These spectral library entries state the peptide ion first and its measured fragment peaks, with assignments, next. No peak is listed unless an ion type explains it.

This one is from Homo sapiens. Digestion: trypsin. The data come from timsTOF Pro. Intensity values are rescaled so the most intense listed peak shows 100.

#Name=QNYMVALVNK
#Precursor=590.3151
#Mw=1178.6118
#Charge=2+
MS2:
226.081 | 25 [b2-NH3]
244.129 | 20 [y2-NH3]
261.158 | 46 [y2]
284.200 | 16 [int. VAL]
360.224 | 31 [y3]
389.148 | 56 [b3-NH3]
406.175 | 38 [b3]
465.218 | 20 [int. YMVA]
473.315 | 17 [y4]
520.190 | 20 [b4-NH3]
544.347 | 99 [y5]
581.302 | 36 [parent-H2O^2]
618.266 | 32 [b5-H2O]
643.412 | 100 [y6]
689.309 | 41 [b6-H2O]
774.454 | 87 [y7]
802.384 | 39 [b7-H2O]
937.512 | 23 [y8]
Est. probability: 0.99

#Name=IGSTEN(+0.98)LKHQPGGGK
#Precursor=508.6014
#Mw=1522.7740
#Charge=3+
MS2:
261.155 | 9 [y3]
266.127 | 8 [int. HQ]
318.181 | 6 [y4]
346.126 | 10 [int. TEN(+0.98)]
415.230 | 79 [y5]
461.266 | 8 [y9^2]
518.780 | 5 [y10^2]
526.259 | 31 [y6-NH3]
543.280 | 6 [y6]
583.293 | 5 [y11^2]
585.260 | 10 [b6-H2O]
625.324 | 8 [y12-NH3^2]
633.821 | 11 [y12^2]
634.325 | 17 [y12^2 M+1]
677.344 | 34 [y13^2]
680.350 | 35 [y7]
689.344 | 5 [b14^2]
696.848 | 23 [y14-H2O^2]
705.850 | 100 [y14^2]
808.444 | 27 [y8]
921.527 | 15 [y9]
1036.560 | 6 [y10]
Est. probability: 0.99

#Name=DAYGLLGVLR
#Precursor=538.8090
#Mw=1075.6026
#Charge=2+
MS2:
271.179 | 6 [y2-NH3]
334.176 | 6 [int. YGL]
350.138 | 5 [b3]
387.273 | 2 [y3]
389.148 | 3 [b4-H2O]
407.158 | 18 [b4]
444.294 | 46 [y4]
530.301 | 1 [parent-NH3^2]
557.379 | 60 [y5]
670.463 | 23 [y6]
710.460 | 2 [y7-NH3]
727.483 | 100 [y7]
890.548 | 29 [y8]
Est. probability: 0.99

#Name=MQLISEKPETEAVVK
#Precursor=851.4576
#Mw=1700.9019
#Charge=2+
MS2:
246.179 | 13 [y2]
260.107 | 53 [b2]
345.256 | 8 [y3]
373.192 | 100 [b3]
416.290 | 8 [y4]
458.280 | 12 [a4]
486.274 | 31 [b4]
573.303 | 20 [b5]
608.815 | 10 [y11^2]
627.303 | 15 [int. PETEAV]
679.338 | 28 [b12^2]
702.358 | 13 [b6]
721.911 | 21 [y13^2]
728.872 | 20 [b13^2]
776.926 | 10 [y14-H2O^2]
785.931 | 15 [y14^2]
872.473 | 72 [y8]
1000.574 | 16 [y9]
1129.604 | 12 [y10]
1216.637 | 14 [y11]
1329.736 | 9 [y12]
1442.810 | 27 [y13]
Est. probability: 0.99